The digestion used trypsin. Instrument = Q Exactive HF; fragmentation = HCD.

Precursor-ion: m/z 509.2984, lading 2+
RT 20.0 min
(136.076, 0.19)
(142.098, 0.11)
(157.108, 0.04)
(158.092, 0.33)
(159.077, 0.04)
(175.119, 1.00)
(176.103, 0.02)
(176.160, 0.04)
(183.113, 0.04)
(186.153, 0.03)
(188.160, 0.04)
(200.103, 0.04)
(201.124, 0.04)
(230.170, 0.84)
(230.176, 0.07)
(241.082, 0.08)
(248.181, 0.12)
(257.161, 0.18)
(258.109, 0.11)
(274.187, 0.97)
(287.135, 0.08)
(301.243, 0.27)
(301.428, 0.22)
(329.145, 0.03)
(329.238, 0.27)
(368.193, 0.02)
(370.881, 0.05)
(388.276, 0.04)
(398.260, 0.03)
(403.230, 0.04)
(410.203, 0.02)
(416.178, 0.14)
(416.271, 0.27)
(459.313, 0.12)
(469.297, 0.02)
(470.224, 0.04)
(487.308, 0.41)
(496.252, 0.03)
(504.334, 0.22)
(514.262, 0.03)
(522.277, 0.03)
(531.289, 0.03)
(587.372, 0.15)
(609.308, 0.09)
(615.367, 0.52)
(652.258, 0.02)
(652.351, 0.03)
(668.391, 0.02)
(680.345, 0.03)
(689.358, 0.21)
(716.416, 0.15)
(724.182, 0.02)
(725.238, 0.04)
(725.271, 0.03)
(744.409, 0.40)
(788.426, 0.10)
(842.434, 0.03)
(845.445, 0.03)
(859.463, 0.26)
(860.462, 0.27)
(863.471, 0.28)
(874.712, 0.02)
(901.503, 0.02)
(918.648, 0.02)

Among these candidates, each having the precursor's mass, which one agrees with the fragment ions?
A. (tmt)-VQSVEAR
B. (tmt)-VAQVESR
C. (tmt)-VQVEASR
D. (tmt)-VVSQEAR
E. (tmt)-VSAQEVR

Option E. The b and y ion matches total 3 for A, 3 for B, 3 for C, 3 for D and 10 for E.

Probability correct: 99%
Assigned peaks:
ion	m/z
y1	175.119
y2	274.187
y3	403.230
y4	531.289
y6	689.358
b1	329.238
b2	416.271
b3	487.308
b4	615.367
b5	744.409
y1-H2O	157.108
y1-NH3	158.092
y2-NH3	257.161
y4-NH3	514.262
b2-H2O	398.260
b3-H2O	469.297
a1	301.243
a2	388.276
a3	459.313
a4	587.372
a5	716.416
internal SA	159.077
internal AQ	200.103
internal QE	258.109
internal SAQ	287.135
internal AQE	329.145
internal SAQE	416.178
tag ion	230.170